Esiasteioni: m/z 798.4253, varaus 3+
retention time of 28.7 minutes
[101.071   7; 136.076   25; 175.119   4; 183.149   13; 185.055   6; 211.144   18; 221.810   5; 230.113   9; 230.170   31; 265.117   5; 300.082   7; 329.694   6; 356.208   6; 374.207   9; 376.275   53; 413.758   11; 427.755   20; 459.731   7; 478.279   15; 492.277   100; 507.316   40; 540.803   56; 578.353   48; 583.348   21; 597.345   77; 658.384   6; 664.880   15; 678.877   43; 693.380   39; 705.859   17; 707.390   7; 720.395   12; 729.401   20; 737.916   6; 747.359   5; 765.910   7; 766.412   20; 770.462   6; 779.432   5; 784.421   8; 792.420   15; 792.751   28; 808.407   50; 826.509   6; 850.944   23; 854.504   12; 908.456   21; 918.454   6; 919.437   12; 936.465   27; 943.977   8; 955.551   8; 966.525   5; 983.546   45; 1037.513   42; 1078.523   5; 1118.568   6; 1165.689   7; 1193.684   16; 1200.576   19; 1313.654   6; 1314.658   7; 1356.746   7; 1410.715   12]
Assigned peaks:
376.275 y1 +K(tmt)
507.316 y2 +M
578.353 y3 +A
693.380 y4 +D
808.407 y5 +D
936.465 y6 +Q
1037.513 y7 +T
1200.576 y8 +Y
1313.654 y9 +L
1410.715 y10 +P
705.859 y10^2
658.384 b4
329.694 b4^2
854.504 b6 +PV
427.755 b6^2
983.546 b7 +E
492.277 b7^2
540.803 b8^2 +P
1193.684 b9 +L
597.345 b9^2
1356.746 b10 +Y
678.877 b10^2
729.401 b11^2 +T
850.944 b13^2 +QD
908.456 b14^2 +D
943.977 b15^2 +A
918.454 y6-18
919.437 y6-17
459.731 y6-18^2
966.525 b7-17
720.395 b11-18^2
784.421 b12-18^2
826.509 a6
955.551 a7
1165.689 a9
792.420 precursor-18^3
792.751 precursor-17^3
183.149 int(PL-28)
211.144 int(PL)
230.113 int(TQ)
265.117 int(YT)
374.207 int(PLY)
101.071 Q immonium
136.076 Y immonium
230.170 whole tag
1314.658 y9 13C
Rank 1: (tmt)-RGNTPVEPLYTQDDAMK(tmt) (prob. 99%)
Formula: C98[13C]8H171N25[15N]2O33S; Calculated mass: 2392.2462 Da; Precursor error: +3.3 ppm; From protein: MBL fold metallo-hydrolase (DQK91_08175, A0A6P1ZHB3); Protein positions: 117-133; Taxon: Oceanidesulfovibrio marinus; Observed mass: 2392.254 Da; Order not shown by the fragments: R1-T4, P5-V6

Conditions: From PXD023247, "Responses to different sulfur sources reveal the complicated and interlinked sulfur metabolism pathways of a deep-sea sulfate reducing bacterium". Sample organism: Oceanidesulfovibrio marinus. Sample details: run type: fraction series; strain: CS1; material: cells. Enzyme used for proteolysis: trypsin. Which instrument and fragmentation? Q Exactive Plus and HCD.